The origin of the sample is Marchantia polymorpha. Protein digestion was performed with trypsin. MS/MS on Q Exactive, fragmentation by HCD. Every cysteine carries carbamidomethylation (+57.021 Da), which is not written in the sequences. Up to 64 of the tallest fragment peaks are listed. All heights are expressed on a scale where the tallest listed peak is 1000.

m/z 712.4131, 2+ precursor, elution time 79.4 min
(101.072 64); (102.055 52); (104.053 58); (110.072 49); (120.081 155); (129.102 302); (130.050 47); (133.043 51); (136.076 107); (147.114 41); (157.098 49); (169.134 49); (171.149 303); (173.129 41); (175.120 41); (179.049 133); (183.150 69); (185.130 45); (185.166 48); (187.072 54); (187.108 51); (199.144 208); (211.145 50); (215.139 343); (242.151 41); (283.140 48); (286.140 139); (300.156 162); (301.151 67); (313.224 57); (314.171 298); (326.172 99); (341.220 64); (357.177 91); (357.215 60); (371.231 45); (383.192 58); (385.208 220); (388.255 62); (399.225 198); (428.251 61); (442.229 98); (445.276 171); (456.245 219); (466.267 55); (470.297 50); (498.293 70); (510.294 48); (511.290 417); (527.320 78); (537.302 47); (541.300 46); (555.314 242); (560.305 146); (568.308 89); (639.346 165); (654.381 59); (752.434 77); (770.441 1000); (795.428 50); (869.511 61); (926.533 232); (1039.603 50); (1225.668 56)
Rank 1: VVDALGVPIDGKGAL, secure, 99%
Chemical formula: C64H110N16O20
Monoisotopic mass: 1422.8082 Da
Precursor mass error: +2.4 ppm
Matched intensity: 71%
Bond coverage: 9 of 14
Organism: Marchantia polymorpha
Order not shown by the fragments: P8-I9, K12-L15
Peak labels: 388.255 (y4), 445.276 (y5), 560.305 (y6), 770.441 (y8), 869.511 (y9), 926.533 (y10), 199.144 (b2), 314.171 (b3), 385.208 (b4), 498.293 (b5), 555.314 (b6), 654.381 (b7), 185.130 (y2-H2O), 242.151 (y3-H2O), 371.231 (y4-NH3), 428.251 (y5-NH3), 752.434 (y8-H2O), 537.302 (b6-H2O), 171.149 (a2), 357.215 (a4), 470.297 (a5), 527.320 (a6), 129.102 (internal-GV-CO), 157.098 (internal-GV), 183.150 (internal-PI-CO), 187.072 (internal-DA), 211.145 (internal-PI), 286.140 (internal-VDA), 300.156 (internal-DAL), 301.151 (internal-DGK), 326.172 (internal-PID), 341.220 (internal-ALGV), 357.177 (internal-DALG), 383.192 (internal-PIDG), 399.225 (internal-VDAL), 511.290 (internal-PIDGK), 568.308 (internal-PIDGKG)